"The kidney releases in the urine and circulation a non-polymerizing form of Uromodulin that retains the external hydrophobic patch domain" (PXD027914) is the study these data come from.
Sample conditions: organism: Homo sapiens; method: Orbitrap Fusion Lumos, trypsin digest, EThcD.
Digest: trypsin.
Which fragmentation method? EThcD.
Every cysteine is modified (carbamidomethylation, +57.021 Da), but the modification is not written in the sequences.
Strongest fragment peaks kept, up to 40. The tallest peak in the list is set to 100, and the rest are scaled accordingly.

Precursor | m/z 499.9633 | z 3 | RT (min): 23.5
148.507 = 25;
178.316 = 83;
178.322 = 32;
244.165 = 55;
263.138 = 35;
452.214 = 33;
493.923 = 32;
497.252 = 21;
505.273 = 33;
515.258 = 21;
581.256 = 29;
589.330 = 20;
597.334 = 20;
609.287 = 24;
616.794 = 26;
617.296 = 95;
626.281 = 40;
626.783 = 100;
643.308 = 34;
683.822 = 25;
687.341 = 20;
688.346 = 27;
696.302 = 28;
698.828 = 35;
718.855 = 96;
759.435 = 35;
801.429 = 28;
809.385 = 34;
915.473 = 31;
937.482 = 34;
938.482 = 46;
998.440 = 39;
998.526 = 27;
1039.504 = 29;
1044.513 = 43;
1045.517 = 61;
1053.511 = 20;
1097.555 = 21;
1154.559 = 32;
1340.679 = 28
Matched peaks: c5 = 589.330, c7 = 759.435
Call: NTDKLAVRPGVTVK
Certainty: 60%
Competing matches: anything else (prob. 40%)
Observed mass: 1496.868 Da